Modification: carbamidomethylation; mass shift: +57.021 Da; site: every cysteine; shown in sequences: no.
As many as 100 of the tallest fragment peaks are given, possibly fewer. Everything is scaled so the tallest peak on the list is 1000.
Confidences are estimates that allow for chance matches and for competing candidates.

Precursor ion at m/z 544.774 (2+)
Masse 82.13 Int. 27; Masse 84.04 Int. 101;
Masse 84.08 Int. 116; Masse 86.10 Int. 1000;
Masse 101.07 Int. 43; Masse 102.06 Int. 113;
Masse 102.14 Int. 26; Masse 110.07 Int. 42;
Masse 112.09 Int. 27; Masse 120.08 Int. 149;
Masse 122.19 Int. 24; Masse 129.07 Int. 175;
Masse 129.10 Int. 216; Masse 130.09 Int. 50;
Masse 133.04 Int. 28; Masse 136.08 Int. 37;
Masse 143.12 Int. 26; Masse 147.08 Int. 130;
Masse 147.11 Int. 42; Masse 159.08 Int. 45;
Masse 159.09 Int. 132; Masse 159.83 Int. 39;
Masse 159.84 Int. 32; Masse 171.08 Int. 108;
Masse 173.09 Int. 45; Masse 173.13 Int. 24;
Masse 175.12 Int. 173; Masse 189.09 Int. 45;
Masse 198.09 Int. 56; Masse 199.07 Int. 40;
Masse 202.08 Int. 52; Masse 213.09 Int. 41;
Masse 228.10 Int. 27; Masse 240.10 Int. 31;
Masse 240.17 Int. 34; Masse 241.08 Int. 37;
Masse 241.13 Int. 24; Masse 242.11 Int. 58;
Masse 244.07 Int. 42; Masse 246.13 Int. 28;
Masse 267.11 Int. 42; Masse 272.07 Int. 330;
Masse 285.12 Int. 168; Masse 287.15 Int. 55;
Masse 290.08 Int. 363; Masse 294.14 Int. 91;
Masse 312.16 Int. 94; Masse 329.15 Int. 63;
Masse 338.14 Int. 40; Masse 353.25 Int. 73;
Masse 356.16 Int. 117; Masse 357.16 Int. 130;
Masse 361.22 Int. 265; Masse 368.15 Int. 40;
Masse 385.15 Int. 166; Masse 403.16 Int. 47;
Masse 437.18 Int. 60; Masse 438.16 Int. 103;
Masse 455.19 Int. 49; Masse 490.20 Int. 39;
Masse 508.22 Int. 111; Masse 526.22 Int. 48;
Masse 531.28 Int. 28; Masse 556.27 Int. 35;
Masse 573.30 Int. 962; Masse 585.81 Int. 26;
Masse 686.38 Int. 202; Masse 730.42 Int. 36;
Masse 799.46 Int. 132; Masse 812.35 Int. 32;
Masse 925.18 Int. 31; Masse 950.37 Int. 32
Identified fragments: 175.12: y1+ | 361.22: y3+ | 573.30: y5+ | 287.15: y5++ | 686.38: y6+ | 799.46: y7+ | 290.08: b2+ | 403.16: b3+ | 556.27: y5-NH3+ | 272.07: b2-H2O+ | 385.15: b3-H2O+ | 102.06: a1+ | 213.09: internal PD | 312.16: internal PDV | 84.04: E-H2O immonium | 86.10: L/I immonium | 112.09: R-NH3 immonium | 133.04: C(cam) immonium
Best candidate: ECIIPDVSR (prob. 99%)
Modified residues: only the fixed ones; Molecular formula: C45H77N13O16S; Theoretical neutral mass: 1087.5332 Da; Cleavages seen: 5 of 8; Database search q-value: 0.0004; From protein: Protein O-linked-mannose beta-1,2-N-acetylglucosaminyltransferase 1 (POMGNT1, Q8WZA1); Protein's organism: Homo sapiens; Observed mass: 1087.533 Da

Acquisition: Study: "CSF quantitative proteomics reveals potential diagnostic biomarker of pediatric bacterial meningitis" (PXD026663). The sample was obtained from Homo sapiens. Label-free proteomics of cerebrospinal fluid from children with bacterial meningitis, viral meningitis and non-infected hospital controls. The aim is to find proteins that distinguish bacterial meningitis from the other groups as diagnostic biomarkers. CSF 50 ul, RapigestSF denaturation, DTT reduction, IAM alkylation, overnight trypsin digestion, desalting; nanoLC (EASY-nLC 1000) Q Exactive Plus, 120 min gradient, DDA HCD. Conditions of this sample: material: cerebrospinal fluid. Protease for the digest: trypsin. Where isotope peaks gave a fragment's charge, it was converted to its singly charged m/z.